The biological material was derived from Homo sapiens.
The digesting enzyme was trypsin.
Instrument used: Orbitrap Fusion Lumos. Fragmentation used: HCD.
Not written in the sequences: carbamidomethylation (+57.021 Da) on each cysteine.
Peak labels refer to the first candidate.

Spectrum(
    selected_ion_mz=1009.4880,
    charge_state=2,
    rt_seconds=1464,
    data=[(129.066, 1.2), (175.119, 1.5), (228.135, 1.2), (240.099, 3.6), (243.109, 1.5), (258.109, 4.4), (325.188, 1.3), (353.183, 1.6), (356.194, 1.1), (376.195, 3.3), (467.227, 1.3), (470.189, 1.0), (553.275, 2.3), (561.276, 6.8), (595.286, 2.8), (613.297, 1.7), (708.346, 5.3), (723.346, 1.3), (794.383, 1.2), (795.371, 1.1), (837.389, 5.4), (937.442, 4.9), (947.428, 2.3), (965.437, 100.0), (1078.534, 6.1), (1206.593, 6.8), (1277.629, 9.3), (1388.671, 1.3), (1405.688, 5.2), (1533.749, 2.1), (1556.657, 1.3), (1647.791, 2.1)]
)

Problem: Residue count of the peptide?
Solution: 17 residues in total.

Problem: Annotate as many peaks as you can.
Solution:
ion	m/z
y11	1277.629
y10	1206.593
y5	561.276
y9	1078.534
y7	837.389
y6	708.346
y12	1405.688
b2	258.109
b2-H2O	240.099
y3	376.195
b5-H2O	595.286
y8-H2O	947.428
y13	1533.749
y14	1647.791
b5	613.297
b3-H2O	353.183
internal-NQ	243.109
y1	175.119
b4-H2O	467.227
y12-NH3	1388.671
b6-H2O	723.346
b7-H2O	794.383
internal-IN	228.135
b7-NH3	795.371
internal-QIN	356.194

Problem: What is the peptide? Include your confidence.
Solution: EQINQQAQLQEFGQSNR
Match confidence: 99%

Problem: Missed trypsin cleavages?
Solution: Zero missed sites.

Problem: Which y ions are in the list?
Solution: y1, y3, y5, y6, y7, y9, y10, y11, y12, y13 and y14.

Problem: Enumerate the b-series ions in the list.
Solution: b2 and b5.

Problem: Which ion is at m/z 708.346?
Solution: The ion y6 accounts for m/z 708.346: the last 6 residues (FGQSNR), charge 1+.